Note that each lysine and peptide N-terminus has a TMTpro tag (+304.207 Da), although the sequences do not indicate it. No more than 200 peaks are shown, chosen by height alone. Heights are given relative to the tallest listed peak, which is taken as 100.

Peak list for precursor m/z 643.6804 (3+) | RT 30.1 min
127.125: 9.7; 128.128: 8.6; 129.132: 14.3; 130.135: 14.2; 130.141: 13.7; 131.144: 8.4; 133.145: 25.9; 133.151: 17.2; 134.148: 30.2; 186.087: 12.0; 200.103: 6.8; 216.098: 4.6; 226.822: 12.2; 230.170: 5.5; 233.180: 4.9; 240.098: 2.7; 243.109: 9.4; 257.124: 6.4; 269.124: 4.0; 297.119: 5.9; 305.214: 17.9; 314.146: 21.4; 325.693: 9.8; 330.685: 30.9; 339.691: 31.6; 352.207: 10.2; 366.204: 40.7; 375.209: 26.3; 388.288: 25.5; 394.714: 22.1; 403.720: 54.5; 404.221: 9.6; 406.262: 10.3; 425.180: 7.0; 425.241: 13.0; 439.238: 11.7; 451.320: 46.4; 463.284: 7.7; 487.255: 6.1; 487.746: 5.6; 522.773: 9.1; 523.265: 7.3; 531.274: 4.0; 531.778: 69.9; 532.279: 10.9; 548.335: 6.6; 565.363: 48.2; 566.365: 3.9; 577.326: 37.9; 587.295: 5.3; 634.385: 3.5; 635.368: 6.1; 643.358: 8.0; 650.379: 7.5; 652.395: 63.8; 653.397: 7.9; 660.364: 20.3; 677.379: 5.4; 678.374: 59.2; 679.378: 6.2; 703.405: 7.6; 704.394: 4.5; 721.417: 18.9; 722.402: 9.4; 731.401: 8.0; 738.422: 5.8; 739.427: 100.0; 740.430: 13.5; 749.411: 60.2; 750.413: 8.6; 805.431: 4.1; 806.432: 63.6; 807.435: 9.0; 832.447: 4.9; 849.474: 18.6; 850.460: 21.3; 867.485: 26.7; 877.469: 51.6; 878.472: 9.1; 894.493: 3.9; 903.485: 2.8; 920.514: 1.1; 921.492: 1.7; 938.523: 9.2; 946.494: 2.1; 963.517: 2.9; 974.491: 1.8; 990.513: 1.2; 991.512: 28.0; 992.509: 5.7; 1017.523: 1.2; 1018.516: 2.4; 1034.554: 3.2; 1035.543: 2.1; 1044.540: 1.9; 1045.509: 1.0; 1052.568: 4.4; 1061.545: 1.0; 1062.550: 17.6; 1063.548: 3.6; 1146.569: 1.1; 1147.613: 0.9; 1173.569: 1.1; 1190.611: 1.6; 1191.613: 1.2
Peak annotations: 451.320 y1 +K, 565.363 y2 +N, 652.395 y3 +S, 739.427 y4 +S, 867.485 y5 +Q, 938.523 y6 +A, 1052.568 y7 +N, 406.262 b1 +T, 463.284 b2 +G, 577.326 b3 +N, 678.374 b4 +T, 749.411 b5 +A, 806.432 b6 +G, 877.469 b7 +A, 991.512 b8 +N, 1062.550 b9 +A, 1190.611 b10 +Q, 548.335 y2-NH3, 634.385 y3-H2O, 635.368 y3-NH3, 721.417 y4-H2O, 722.402 y4-NH3, 849.474 y5-H2O, 850.460 y5-NH3, 425.241 y5-H2O^2, 920.514 y6-H2O, 921.492 y6-NH3, 1034.554 y7-H2O, 1035.543 y7-NH3, 660.364 b4-H2O, 731.401 b5-H2O, 974.491 b8-NH3, 1044.540 b9-H2O, 650.379 a4, 963.517 a8, 186.087 internal AN, 200.103 internal AQ, 216.098 internal NT, 243.109 internal GAN, 257.124 internal ANA, 314.146 internal NAQ, 305.214 cleaved tag, 127.125 reporter ion, 128.128 reporter ion, 129.132 reporter ion, 130.135 reporter ion, 130.141 reporter ion, 131.144 reporter ion, 133.145 reporter ion, 133.151 reporter ion, 134.148 reporter ion, 566.365 y2+i, 653.397 y3+i, 679.378 b4+i, 740.430 y4+i, 750.413 b5+i, 807.435 b6+i, 878.472 b7+i, 992.509 b8+i, 1063.548 b9+i, 1191.613 b10+i
Ranking: {"TGNTAGANAQSSNK": "99%"}
Modifications: only the fixed ones | Molecular formula: C66[13C]14H135N21[15N]4O29 | Precursor error: -0.8 ppm | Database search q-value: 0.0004 | From protein: Hypothetical abductin-like protein (Bd0834, Q6MPL5) | Location: 482-495 | Precursor neutral mass: 1928.019 Da

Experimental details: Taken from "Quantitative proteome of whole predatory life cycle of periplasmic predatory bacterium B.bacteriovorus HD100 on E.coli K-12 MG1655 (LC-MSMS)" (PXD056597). The analysed material came from Bdellovibrio bacteriovorus HD100. Sample conditions: strain: HD100 and K-12 MG1655; material: cell pellet; genotype: wild type; medium: Ca/HEPES buffer. The digesting enzyme was trypsin. Recorded on Orbitrap Fusion Lumos.